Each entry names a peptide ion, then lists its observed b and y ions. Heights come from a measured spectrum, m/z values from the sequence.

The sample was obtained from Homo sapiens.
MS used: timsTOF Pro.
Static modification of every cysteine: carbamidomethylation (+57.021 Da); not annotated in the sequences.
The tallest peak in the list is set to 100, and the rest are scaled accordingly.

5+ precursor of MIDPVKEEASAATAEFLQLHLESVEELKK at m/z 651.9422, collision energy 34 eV
360.159 / 100 (b3)
416.742 / 76 (y7²⁺)
783.448 / 71 (y13²⁺)
550.768 / 61 (b10²⁺)
662.877 / 60 (y11²⁺)
726.906 / 56 (y12²⁺)
621.805 / 49 (b12²⁺)
507.252 / 48 (b9²⁺)
961.520 / 48 (y8)
606.335 / 45 (y10²⁺)
832.477 / 45 (y7)
856.983 / 43 (y14²⁺)
481.264 / 42 (y8²⁺)
684.375 / 40 (b6)
1074.604 / 40 (y9)
457.212 / 38 (b4)
1100.529 / 37 (b10)
586.287 / 34 (b11²⁺)
1013.497 / 33 (b9)
957.023 / 32 (y16²⁺)
921.504 / 29 (y15²⁺)
471.734 / 29 (b8²⁺)
556.280 / 29 (b5)
245.132 / 27 (b2)
388.292 / 27 (y3)
646.377 / 21 (y5)
672.329 / 20 (b13²⁺)
1007.546 / 19 (y17²⁺)
813.417 / 18 (b7)
1171.566 / 18 (b11)
1211.663 / 18 (y10)
275.208 / 16 (y2)
517.334 / 9 (y4)
745.445 / 8 (y6)
966.475 / 8 (b18²⁺)

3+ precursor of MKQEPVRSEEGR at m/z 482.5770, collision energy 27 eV
593.794 / 100 (y10²⁺)
657.842 / 88 (y11²⁺)
529.765 / 65 (y9²⁺)
465.244 / 63 (y8²⁺)
361.183 / 56 (y3)
577.258 / 38 (y5)
367.183 / 26 (y6²⁺)
733.359 / 22 (y6)
490.226 / 14 (y4)
388.201 / 13 (b3)
929.480 / 12 (y8)
260.143 / 10 (b2)
517.244 / 5 (b4)
1085.541 / 5 (b9)

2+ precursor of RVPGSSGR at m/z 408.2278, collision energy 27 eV
560.279 / 100 (y6)
463.226 / 80 (y5)
659.347 / 60 (y7)
641.337 / 38 (b7)
410.251 / 34 (b4)
584.315 / 33 (b6)
319.172 / 31 (y3)
497.283 / 28 (b5)
256.177 / 19 (b2)
406.204 / 7 (y4)

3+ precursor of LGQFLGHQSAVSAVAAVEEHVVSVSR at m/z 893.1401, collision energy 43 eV
547.320 / 100 (y5)
521.270 / 68 (y9²⁺)
912.490 / 62 (y8)
641.841 / 60 (y12²⁺)
648.838 / 58 (b13²⁺)
1031.537 / 56 (y20²⁺)
613.320 / 52 (b12²⁺)
691.375 / 52 (y13²⁺)
606.323 / 51 (y11²⁺)
770.410 / 49 (y15²⁺)
1060.048 / 42 (y21²⁺)
520.270 / 42 (b10²⁺)
646.388 / 41 (y6)
947.987 / 40 (b19²⁺)
446.240 / 40 (b4)
570.804 / 40 (y10²⁺)
569.804 / 39 (b11²⁺)
769.410 / 39 (b16²⁺)
1041.532 / 36 (y9)
855.463 / 36 (y17²⁺)
616.345 / 34 (b6)
698.373 / 32 (b14²⁺)
753.404 / 32 (b7)
1381.743 / 31 (y13)
819.944 / 30 (y16²⁺)
448.251 / 29 (y4)
733.891 / 29 (b15²⁺)
299.171 / 27 (b3)
392.227 / 27 (y7²⁺)
1066.050 / 26 (b21²⁺)
1282.675 / 26 (y12)
1116.590 / 25 (y22²⁺)
963.008 / 23 (y19²⁺)
1140.601 / 21 (y10)
783.447 / 19 (y7)
361.219 / 16 (y3)
881.463 / 15 (b8)
1039.532 / 14 (b10)
1138.600 / 14 (b11)
1208.635 / 10 (b24²⁺)
456.749 / 9 (y8²⁺)
559.324 / 8 (b5)
726.894 / 8 (y14²⁺)
968.495 / 7 (b9)
1211.638 / 7 (y11)
1282.664 / 7 (y25²⁺)

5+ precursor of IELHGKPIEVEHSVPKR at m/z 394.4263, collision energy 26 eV
597.336 / 100 (y10²⁺)
540.793 / 96 (y9²⁺)
400.267 / 84 (y3)
362.217 / 70 (y6²⁺)
303.214 / 63 (y2)
775.446 / 62 (b7)
243.134 / 61 (b2)
476.272 / 54 (y8²⁺)
586.367 / 44 (y5)
852.469 / 40 (y7)
426.738 / 39 (y7²⁺)
499.335 / 22 (y4)
723.426 / 22 (y6)
951.537 / 21 (y8)
863.492 / 9 (y15²⁺)

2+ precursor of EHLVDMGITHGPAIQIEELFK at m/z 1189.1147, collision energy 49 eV
267.109 / 100 (b2)
380.193 / 92 (b3)
294.181 / 89 (y2)
479.261 / 84 (b4)
665.350 / 79 (y5)
407.265 / 77 (y3)
594.288 / 71 (b5)
1133.541 / 63 (b10)
1190.562 / 52 (b11)
1244.688 / 37 (y11)
782.350 / 33 (b7)
725.329 / 15 (b6)
778.435 / 14 (y6)
996.482 / 14 (b9)

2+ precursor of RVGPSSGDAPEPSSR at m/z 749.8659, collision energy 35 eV
743.368 / 100 (y7)
641.337 / 97 (b7)
672.331 / 92 (y6)
1342.623 / 44 (y14)
756.363 / 41 (b8)
1053.496 / 38 (b11)
446.236 / 20 (y4)
827.401 / 18 (b9)

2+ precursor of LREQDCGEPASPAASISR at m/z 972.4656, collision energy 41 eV
988.415 / 100 (b8)
956.516 / 85 (y10)
859.463 / 50 (y9)
642.321 / 47 (b5)
859.373 / 40 (b7)
1302.611 / 13 (y13)

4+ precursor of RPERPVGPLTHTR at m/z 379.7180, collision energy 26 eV
396.727 / 100 (b7²⁺)
413.226 / 48 (y3)
383.204 / 40 (b3)
368.217 / 33 (b6²⁺)
276.167 / 31 (y2)
445.254 / 25 (b8²⁺)
318.682 / 23 (b5²⁺)
627.357 / 23 (y5)
501.796 / 21 (b9²⁺)
254.161 / 20 (b2)
781.432 / 18 (y7)
514.273 / 17 (y4)
636.358 / 16 (b5)
552.320 / 15 (b10²⁺)
735.426 / 9 (b6)
889.500 / 5 (b8)

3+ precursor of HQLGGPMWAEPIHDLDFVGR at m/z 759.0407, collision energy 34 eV
479.741 / 100 (y8²⁺)
489.734 / 51 (b9²⁺)
821.415 / 48 (y7)
721.345 / 47 (b7)
958.474 / 46 (y8)
584.809 / 44 (y10²⁺)
536.283 / 44 (y9²⁺)
1005.499 / 43 (y18²⁺)
777.889 / 41 (y13²⁺)
266.125 / 35 (b2)
907.424 / 33 (b8)
684.849 / 32 (y12²⁺)
554.256 / 32 (b10²⁺)
478.277 / 31 (y4)
1107.504 / 30 (b10)
920.446 / 29 (y16²⁺)
706.388 / 28 (y6)
436.230 / 27 (b4)
593.304 / 27 (y5)
649.330 / 25 (y11²⁺)
948.957 / 25 (y17²⁺)
379.209 / 25 (b3)
1069.528 / 25 (y19²⁺)
1297.654 / 24 (y11)
232.140 / 23 (y2)
978.461 / 23 (b9)
602.782 / 22 (b11²⁺)
785.367 / 21 (b14²⁺)
493.252 / 21 (b5)
899.422 / 21 (b16²⁺)
454.216 / 19 (b8²⁺)
891.935 / 19 (y15²⁺)
727.854 / 18 (b13²⁺)
1317.641 / 18 (b12)
843.409 / 17 (y14²⁺)
1168.611 / 12 (y10)
1368.691 / 12 (y12)
1071.558 / 9 (y9)
590.305 / 6 (b6)

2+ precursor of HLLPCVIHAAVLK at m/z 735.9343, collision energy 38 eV
364.234 / 100 (b3)
251.150 / 88 (b2)
638.398 / 46 (y6)
430.302 / 40 (y4)
751.482 / 38 (y7)
1107.634 / 30 (y10)
1112.603 / 30 (b10)
850.551 / 28 (y8)
359.265 / 27 (y3)
1220.718 / 26 (y11)
501.340 / 23 (y5)
621.318 / 18 (b5)
970.529 / 17 (b8)
260.197 / 16 (y2)
1211.672 / 8 (b11)
720.386 / 7 (b6)
833.470 / 7 (b7)

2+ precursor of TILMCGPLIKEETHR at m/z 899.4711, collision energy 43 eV
328.223 / 100 (b3)
312.178 / 62 (y2)
215.139 / 50 (b2)
912.490 / 41 (y7)
459.264 / 39 (b4)
413.226 / 38 (y3)
799.406 / 37 (y6)
671.311 / 36 (y5)
542.268 / 27 (y4)
1179.648 / 19 (y10)
1122.627 / 9 (y9)
1339.679 / 9 (y11)
1385.717 / 9 (b12)
676.316 / 8 (b6)
773.368 / 8 (b7)
1583.803 / 8 (y13)

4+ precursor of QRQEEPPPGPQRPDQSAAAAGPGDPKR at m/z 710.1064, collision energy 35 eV
399.217 / 100 (y8²⁺)
384.685 / 78 (b6²⁺)
335.188 / 69 (y6²⁺)
985.477 / 52 (b18²⁺)
671.311 / 44 (b5)
726.389 / 43 (y7)
542.268 / 42 (b4)
481.738 / 40 (b8²⁺)
797.426 / 36 (y8)
806.895 / 36 (b14²⁺)
400.267 / 35 (y3)
868.464 / 34 (y9)
549.289 / 33 (y12²⁺)
987.001 / 33 (y20²⁺)
949.959 / 33 (b17²⁺)
669.368 / 30 (y6)
363.698 / 30 (y7²⁺)
700.855 / 27 (b12²⁺)
861.438 / 25 (y17²⁺)
433.212 / 24 (b7²⁺)
938.475 / 24 (y19²⁺)
797.408 / 23 (y16²⁺)
1035.527 / 23 (y21²⁺)
1084.054 / 23 (y22²⁺)
865.416 / 23 (b7)
572.315 / 22 (y5)
1219.576 / 21 (b24²⁺)
939.501 / 20 (y10)
1133.552 / 18 (b22²⁺)
1056.515 / 18 (b20²⁺)
515.294 / 17 (y4)
434.735 / 13 (y9²⁺)
914.440 / 13 (b16²⁺)
909.964 / 13 (y18²⁺)
1020.996 / 13 (b19²⁺)
768.363 / 12 (b6)
336.159 / 11 (b5²⁺)
413.226 / 5 (b3)
1019.490 / 5 (b9)
1244.602 / 5 (b11)